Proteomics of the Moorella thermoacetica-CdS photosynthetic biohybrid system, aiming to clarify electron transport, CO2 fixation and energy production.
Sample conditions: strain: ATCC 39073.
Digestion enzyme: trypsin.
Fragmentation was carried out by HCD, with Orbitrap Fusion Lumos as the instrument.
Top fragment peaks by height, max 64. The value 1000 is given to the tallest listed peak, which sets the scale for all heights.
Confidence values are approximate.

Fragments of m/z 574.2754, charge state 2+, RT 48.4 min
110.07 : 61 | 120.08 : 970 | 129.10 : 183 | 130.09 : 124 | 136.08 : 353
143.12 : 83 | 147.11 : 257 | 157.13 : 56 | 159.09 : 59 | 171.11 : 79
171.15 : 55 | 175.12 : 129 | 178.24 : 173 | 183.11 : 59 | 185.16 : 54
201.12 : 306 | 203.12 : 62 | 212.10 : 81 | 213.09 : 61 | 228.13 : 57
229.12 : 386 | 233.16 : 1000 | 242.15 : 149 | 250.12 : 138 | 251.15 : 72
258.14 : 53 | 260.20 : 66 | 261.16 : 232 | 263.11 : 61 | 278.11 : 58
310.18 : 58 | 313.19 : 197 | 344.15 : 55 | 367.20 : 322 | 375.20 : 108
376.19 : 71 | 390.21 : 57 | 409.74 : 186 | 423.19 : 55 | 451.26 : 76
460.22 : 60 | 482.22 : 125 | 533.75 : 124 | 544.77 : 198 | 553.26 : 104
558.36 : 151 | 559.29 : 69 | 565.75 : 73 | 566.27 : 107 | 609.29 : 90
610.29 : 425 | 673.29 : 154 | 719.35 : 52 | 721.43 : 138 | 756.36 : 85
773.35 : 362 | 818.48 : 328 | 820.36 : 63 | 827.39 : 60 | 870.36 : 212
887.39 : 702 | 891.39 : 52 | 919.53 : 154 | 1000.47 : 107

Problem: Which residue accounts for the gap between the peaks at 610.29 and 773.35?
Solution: The match is tyrosine (Y): gap 163.06, residue mass 163.06.

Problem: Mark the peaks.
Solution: 147.11 y1 +K, 310.18 y2 +Y, 367.20 y3 +G, 482.22 y4 +D, 553.26 y5 +A, 610.29 y6 +G, 773.35 y7 +Y, 887.39 y8 +N, 1000.47 y9 +L, 261.16 b2 +FL, 375.20 b3 +N, 129.10 y1-H2O, 130.09 y1-NH3, 870.36 y8-NH3, 820.36 b8-H2O, 233.16 a2, 228.13 LN internal, 250.12 NY-CO internal, 278.11 NY internal, 120.08 imm. F, 136.08 imm. Y

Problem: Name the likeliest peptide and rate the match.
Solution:
#1 FLNYGADGYK [99%]
Looks chimeric with: VETPYGAAVLK (2+, m/z 574.32): 229.12 b2, 260.20 y2, 558.36 y6, 721.43 y7, 818.48 y8, 919.53 y9